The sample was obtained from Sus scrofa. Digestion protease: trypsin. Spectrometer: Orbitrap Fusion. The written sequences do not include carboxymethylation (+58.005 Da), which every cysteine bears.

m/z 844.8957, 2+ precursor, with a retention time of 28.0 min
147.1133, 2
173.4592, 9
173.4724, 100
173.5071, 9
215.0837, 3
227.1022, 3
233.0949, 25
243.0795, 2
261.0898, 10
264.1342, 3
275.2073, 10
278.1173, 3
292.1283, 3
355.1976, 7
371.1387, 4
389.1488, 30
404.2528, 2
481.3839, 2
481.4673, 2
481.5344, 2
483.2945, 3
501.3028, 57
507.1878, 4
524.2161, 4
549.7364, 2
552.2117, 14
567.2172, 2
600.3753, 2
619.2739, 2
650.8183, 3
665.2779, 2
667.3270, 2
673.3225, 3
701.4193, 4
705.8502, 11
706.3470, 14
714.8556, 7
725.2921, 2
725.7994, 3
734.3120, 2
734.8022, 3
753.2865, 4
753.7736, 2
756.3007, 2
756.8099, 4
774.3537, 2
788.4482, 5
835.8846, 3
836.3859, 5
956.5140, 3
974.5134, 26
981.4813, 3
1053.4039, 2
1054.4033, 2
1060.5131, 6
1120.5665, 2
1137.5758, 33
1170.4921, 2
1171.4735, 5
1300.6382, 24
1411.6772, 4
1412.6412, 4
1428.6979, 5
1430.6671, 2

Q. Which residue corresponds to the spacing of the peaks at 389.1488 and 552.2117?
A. A gap of 163.0629 fits tyrosine (Y), residue mass 163.0633.

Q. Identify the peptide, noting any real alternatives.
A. CVQYYEGSTVPEKK
Assignment confidence: 99%

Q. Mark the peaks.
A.
147.11	y1
227.10	int PE
233.09	a2
243.08	b2-H2O
261.09	b2
264.13	int QY-CO
275.21	y2
292.13	int QY
355.20	int PEK
371.14	b3-H2O
389.15	b3
404.25	y3
483.29	y4-H2O
501.30	y4
524.22	a4
552.21	b4
600.38	y5
650.82	y11 2+
701.42	y6
705.85	y12-H2O 2+
706.35	y12-H2O 2+ iso1
714.86	y12 2+
788.45	y7
835.88	precursor-H2O 2+
836.39	precursor-NH3 2+
974.51	y9
1137.58	y10
1300.64	y11
1411.68	y12-NH3
1428.70	y12

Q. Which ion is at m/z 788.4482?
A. You are looking at y7 at m/z 788.4482, which corresponds to the last 7 residues (STVPEKK), charge 1+.

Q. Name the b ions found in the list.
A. b2, b3 and b4.